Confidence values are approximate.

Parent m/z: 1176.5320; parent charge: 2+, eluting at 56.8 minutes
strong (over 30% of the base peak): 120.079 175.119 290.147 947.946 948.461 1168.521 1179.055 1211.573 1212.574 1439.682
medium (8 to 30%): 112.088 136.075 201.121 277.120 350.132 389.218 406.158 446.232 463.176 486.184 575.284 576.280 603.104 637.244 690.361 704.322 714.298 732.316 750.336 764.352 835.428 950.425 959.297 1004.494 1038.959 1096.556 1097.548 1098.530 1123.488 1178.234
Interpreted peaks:
1212.574 y10 M+1
175.119 y1
1439.682 y12
1211.573 y10
120.079 imm F
290.147 y2
575.284 y5
732.316 b7-H2O
277.120 b2
750.336 b7
136.075 imm Y
389.218 y3
446.232 y4
112.088 imm R-NH3
463.176 b4
637.244 b6
835.428 y7
406.158 b3
1096.556 y9
1123.488 b10-H2O
Sequence: FEEGSSIYDIDFNFIEGVDR
How sure: 99%
PTMs: none
Monoisotopic mass: 2351.0594 Da
Explained intensity: 53%
Bonds covered: 14 of 19
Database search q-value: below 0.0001
From protein: 4-hydroxyphenylpyruvate dioxygenase (hpd, Q88HC7)
Residues: 131-150
Observed mass: 2351.049 Da

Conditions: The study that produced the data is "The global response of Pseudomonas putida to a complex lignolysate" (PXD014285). Taxon: Pseudomonas putida KT2440. The sample: strain: KT2440; material: cell pellet; time: 10 hours. The digesting enzyme was trypsin. Which instrument? 6550 iFunnel Q-TOF LC/MS.